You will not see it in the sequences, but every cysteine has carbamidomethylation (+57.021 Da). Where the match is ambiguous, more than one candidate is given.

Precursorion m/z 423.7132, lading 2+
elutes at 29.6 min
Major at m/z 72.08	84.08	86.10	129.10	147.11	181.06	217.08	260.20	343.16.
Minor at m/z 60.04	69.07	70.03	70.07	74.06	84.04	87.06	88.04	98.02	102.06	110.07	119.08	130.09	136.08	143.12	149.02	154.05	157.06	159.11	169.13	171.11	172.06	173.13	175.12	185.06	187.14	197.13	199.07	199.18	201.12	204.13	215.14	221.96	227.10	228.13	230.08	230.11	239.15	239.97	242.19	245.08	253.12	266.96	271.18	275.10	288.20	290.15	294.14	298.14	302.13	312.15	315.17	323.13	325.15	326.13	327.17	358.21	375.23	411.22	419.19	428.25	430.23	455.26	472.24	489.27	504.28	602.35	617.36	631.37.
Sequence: DELNDIK (firm, 99%)
Calculated monoisotopic mass: 845.4131 Da; Precursor error: -1.4 ppm; Protein: LTD domain-containing protein (A0A5K4FFR4); Protein's organism: Schistosoma mansoni
Peak identities: imm. E-H2O at 84.04 | imm. K-NH3 at 84.08 | imm. L/I at 86.10 | imm. N at 87.06 | a1 at 88.04 | imm. E at 102.06 | y1-H2O at 129.10 | y1-NH3 at 130.09 | y1 at 147.11 | a2 at 217.08 | y2-H2O at 242.19 | b2 at 245.08 | y2 at 260.20 | int(LND) at 343.16 | y3 at 375.23 | y4-NH3 at 472.24 | y4 at 489.27 | y5 at 602.35

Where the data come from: Sampled organism(s): Schistosoma mansoni. Sample details: material: male head; time: adult, 45 days after mouse infection; sex: male. The peptides come from proteins digested with trypsin.